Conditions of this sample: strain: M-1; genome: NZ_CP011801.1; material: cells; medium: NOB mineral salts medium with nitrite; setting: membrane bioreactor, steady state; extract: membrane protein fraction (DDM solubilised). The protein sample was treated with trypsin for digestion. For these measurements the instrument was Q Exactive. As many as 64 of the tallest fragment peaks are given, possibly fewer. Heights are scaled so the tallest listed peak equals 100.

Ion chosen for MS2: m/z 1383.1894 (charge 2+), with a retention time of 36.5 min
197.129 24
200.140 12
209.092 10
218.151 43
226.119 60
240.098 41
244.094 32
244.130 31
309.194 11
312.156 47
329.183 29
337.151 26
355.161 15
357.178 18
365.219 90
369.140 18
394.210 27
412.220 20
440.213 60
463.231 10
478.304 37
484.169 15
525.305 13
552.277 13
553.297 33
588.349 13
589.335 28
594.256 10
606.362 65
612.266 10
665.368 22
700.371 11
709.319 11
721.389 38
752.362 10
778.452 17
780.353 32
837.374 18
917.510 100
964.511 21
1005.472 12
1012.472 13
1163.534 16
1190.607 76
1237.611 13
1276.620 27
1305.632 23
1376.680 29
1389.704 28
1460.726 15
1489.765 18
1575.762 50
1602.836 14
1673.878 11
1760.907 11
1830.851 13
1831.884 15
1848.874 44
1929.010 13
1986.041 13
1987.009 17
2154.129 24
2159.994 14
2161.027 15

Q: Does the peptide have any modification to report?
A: Yes, specifically cyclisation to pyroglutamate on the N-terminus.

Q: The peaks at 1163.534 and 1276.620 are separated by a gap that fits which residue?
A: The step is 113.086; leucine or isoleucine (L/I) has residue mass 113.084 and matches it.

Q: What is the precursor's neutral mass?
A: The m/z less the proton mass (1.00728), all multiplied by 2, is 2764.364 Da.

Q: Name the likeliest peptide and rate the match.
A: [Gln->pyro-Glu]-QQEDKPAGPASALLADGSEPVDQIFAK
Assignment confidence: high, 99%
Could also be: n/a

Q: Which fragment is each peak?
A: 917.510 = y8 | 365.219 = y3 | 1190.607 = y11 | 606.362 = y5 | 226.119 = internal-PAG | 440.213 = internal-PVDQ | 1575.762 = b16 | 312.156 = internal-PVD | 1848.874 = b19 | 218.151 = y2 | 240.098 = b2 | 721.389 = y6 | 478.304 = y4 | 553.297 = internal-PVDQI | 780.353 = b7 | 244.094 = internal-DQ | 244.130 = internal-DK | 1376.680 = y13 | 1389.704 = b14 | 589.335 = y5-NH3 | 1276.620 = b13 | 394.210 = internal-PAGPA | 2154.129 = y22 | 197.129 = internal-PV | 1305.632 = y12 | 412.220 = internal-DKPA | 369.140 = b3 | 837.374 = b8 | 357.178 = internal-DQI | 1489.765 = y14 | 1163.534 = b12 | 1460.726 = b15 | 484.169 = b4 | 1602.836 = y15 | 2159.994 = b22 | 1929.010 = y19 | 1830.851 = b19-H2O | 1986.041 = y20 | 1005.472 = b10 | 200.140 = y2-H2O | 709.319 = b6 | 700.371 = internal-PVDQIF | 1673.878 = y16 | 1760.907 = y17 | 612.266 = b5 | 594.256 = b5-H2O | 752.362 = a7

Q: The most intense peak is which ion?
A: The signal at m/z 917.510 is annotated y8: the last 8 residues (PVDQIFAK), charge 1+.